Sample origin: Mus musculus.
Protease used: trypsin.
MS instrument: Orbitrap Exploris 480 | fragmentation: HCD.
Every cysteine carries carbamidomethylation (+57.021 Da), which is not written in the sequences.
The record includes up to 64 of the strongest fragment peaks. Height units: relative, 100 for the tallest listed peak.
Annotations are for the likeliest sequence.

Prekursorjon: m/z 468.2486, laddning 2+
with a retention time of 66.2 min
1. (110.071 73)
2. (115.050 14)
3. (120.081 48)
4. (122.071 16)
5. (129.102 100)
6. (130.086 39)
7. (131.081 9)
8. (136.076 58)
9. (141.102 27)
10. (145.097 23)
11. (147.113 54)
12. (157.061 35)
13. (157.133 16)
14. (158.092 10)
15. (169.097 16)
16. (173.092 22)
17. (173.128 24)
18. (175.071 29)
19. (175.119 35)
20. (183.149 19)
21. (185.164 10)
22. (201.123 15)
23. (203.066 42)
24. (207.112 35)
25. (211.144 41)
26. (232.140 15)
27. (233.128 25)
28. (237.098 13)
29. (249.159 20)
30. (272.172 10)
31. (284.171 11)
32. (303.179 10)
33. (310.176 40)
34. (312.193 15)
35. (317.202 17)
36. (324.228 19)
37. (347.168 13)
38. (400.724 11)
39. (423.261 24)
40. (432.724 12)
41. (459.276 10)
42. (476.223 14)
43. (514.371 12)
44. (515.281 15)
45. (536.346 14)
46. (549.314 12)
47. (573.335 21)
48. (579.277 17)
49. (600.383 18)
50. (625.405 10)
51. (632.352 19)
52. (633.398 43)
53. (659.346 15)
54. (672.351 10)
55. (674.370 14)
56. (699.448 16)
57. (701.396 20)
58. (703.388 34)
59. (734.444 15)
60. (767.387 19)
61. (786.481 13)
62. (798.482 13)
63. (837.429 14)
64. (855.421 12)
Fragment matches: y1 175.119; y2 232.140; y3 303.179; y6 659.346; y1-NH3 158.092; a2 249.159; Y immonium 136.076
Rank 1: YLQLDAGR (prob. 0.90)
PTMs: none | Calculated monoisotopic mass: 934.4872 Da | Error: -4.9 ppm | Intensity explained: 11% | Bonds covered: 4 of 7 | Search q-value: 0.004 | Source protein: E3 ubiquitin-protein ligase RNF31 (Rnf31, Q924T7) | Position in protein: 47-54 | Taxon: Mus musculus | Stretches of unproven order: Y1-L2, Q3-D5